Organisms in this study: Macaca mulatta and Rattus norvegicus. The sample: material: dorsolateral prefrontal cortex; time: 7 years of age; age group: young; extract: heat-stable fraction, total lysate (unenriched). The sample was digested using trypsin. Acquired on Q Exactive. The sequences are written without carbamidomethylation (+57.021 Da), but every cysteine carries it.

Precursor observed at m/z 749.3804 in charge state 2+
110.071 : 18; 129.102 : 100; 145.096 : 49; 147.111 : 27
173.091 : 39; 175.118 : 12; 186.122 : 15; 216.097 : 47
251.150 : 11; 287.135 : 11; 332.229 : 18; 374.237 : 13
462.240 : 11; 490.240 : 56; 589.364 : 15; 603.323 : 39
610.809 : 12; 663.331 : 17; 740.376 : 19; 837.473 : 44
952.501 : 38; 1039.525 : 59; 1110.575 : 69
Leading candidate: TASQASDTFSGIGKK
Posterior probability: 99%
Modified residues: none; Molecular formula: C63H104N18O24; Calculated mass: 1496.7471 Da; Precursor error: -0.6 ppm; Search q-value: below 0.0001; Measured neutral mass: 1496.746 Da; Order not shown by the fragments: T1-A2, S3-Q4, T8-F9, S10-I12, G13-K14
Fragment ions: 129.102 [y1-H2O+] | 1110.575 [y11+] | 1039.525 [y10+] | 145.096 [a2+] | 216.097 [SQ internal] | 837.473 [y8+] | 173.091 [b2+] | 952.501 [y9+] | 147.111 [y1+] | 740.376 [precursor-H2O++] | 332.229 [y3+] | 663.331 [y13++] | 186.122 [GK internal] | 589.364 [y6+] | 610.809 [y12-H2O++] | 287.135 [ASQ internal]